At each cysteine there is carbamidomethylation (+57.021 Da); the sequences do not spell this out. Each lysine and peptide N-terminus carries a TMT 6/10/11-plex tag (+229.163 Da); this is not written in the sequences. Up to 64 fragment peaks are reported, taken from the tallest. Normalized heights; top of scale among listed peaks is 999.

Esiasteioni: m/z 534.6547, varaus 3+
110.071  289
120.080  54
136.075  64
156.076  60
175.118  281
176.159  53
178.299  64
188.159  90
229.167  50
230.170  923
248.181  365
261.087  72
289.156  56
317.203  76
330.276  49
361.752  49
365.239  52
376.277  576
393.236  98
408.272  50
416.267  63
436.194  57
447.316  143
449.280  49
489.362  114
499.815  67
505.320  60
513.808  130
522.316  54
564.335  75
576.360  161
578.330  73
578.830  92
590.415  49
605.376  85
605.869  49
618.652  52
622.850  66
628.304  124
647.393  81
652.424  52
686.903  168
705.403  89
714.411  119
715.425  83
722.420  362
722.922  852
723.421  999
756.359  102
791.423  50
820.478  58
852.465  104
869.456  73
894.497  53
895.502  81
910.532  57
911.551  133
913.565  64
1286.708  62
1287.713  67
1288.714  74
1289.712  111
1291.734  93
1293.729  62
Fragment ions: whole tag = 230.170, y(1) = 376.277, y(3) = 576.360, y(2) = 447.316, b(4)++ = 513.808, y(5) = 852.465, b(1) = 393.236, b(5)++ isotope = 578.830, y(4) = 705.403, y(6)++ = 605.376, b(5)++ = 578.330, Imm-Y = 136.075, Imm-F = 120.080, a(1) = 365.239
ID: YKFEEAK [near certain]
PTMs: only the fixed ones | Elemental formula: C67[13C]12H123N12[15N]3O19 | Monoisotopic mass: 1600.9433 Da | Share of listed intensity explained: 29% | Source protein: 480-kDa ankyrinG (Ank3, W6PPR4) | Location: 2041-2047 | Organism: Mus musculus | Precursor neutral mass: 1600.942 Da

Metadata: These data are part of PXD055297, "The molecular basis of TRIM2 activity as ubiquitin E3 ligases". Species listed for the study: Homo sapiens and Mus musculus. Recorded for this sample: method: TMT isobaric labelling, high pH reversed-phase fractionation, nanoLC-MS/MS DDA; fraction: fraction 3. The peptides result from digestion with trypsin. Ion dissociation was performed by HCD.